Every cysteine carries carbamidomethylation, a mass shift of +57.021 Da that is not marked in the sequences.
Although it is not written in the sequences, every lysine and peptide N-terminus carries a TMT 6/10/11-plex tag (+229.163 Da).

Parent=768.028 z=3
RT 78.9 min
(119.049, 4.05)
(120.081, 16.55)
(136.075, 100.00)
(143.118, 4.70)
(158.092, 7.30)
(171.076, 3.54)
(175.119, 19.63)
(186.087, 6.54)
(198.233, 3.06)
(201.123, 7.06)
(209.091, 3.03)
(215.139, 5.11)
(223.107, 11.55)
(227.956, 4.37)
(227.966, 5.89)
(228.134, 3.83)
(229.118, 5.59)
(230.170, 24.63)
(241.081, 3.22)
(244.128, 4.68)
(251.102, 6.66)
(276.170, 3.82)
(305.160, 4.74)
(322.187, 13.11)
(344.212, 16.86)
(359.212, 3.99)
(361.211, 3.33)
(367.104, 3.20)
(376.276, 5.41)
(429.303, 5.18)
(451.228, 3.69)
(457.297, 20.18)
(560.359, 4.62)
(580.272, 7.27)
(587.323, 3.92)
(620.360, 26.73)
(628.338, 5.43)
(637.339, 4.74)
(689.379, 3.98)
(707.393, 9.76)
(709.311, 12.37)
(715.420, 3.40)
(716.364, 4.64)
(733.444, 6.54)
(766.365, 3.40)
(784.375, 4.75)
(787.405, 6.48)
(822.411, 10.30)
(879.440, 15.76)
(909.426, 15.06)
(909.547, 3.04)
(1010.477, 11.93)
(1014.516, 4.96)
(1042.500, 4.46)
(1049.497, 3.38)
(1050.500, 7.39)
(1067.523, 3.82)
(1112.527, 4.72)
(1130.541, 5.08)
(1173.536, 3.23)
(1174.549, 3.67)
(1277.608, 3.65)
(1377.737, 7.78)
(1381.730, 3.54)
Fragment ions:
ion	m/z
y(1)	175.119
y(2)	322.187
y(3)	451.228
y(4)	580.272
y(5)	709.311
y(7)	909.426
y(8)	1010.477
y(9)	1173.536
b(1)	344.212
b(2)	457.297
b(3)	620.360
b(4)	707.393
b(5)	822.411
b(6)	879.440
b(7)	1042.500
y(1)-NH3	158.092
y(2)-NH3	305.160
b(4)-H2O	689.379
a(2)	429.303
int(SI)	201.123
int(YS-CO)	223.107
int(YS)	251.102
imm F	120.081
imm Y	136.075
tag ion	230.170
y(9) iso1	1174.549
Match: NIYSN[+0.9840]GYSYTSIEEEFR - 0.95
Modified residues: deamidation on N5; Elemental formula: C100[13C]4H149N22[15N]O36; Calculated monoisotopic mass: 2301.0640 Da; Matched intensity: 69%; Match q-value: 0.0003; Source protein: Titin (sls, Q9I7U4); Location: 195-211; Precursor neutral mass: 2301.062 Da; Order taken from the database: S11-I12

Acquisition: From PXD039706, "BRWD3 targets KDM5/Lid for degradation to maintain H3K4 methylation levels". The sample derives from Drosophila melanogaster. The sample: material: embryos; time: 18-24 h after egg laying; extract: anti-HA immunoprecipitation; mixed conditions: BRWD3-HA IP and Oregon-R control IP, 3 replicates each. Enzyme: trypsin. The fragmentation method was HCD, and the measurements were made on Orbitrap Fusion.